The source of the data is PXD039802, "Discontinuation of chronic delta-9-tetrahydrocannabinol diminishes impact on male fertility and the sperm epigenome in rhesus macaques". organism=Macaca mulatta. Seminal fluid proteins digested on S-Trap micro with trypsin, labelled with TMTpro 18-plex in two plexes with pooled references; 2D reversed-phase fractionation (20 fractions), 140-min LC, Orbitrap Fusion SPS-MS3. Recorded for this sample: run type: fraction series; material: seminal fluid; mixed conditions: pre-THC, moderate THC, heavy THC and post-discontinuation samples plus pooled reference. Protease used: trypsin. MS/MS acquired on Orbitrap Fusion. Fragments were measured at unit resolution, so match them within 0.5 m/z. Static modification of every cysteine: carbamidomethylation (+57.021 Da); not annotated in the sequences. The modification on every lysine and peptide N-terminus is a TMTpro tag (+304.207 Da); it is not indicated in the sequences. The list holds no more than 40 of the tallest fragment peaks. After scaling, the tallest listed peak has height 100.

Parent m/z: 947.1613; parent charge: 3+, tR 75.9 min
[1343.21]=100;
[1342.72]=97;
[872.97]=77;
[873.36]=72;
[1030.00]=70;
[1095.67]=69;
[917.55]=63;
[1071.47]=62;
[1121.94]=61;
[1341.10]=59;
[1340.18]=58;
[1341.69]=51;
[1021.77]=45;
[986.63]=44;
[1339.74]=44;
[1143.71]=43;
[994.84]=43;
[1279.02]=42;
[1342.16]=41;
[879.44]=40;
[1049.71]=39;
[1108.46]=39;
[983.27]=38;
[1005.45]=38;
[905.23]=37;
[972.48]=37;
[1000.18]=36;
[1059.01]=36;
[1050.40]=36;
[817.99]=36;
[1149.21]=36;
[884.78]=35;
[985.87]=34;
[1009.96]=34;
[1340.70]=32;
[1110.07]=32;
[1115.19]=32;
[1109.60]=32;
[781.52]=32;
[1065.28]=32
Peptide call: YEKPQCQSDWQCLGK [90%]
Mods: only the fixed ones
Molecular formula: C106[13C]21H198N26[15N]6O36S2
Mass error: +0.2 ppm
Explained intensity: 18%
Precursor neutral mass: 2838.462 Da
Assigned peaks: [(781.52, "y4"), (872.97, "b9²⁺"), (1030.00, "b11²⁺"), (1095.67, "y6"), (1110.07, "b12²⁺"), (1121.94, "y13²⁺")]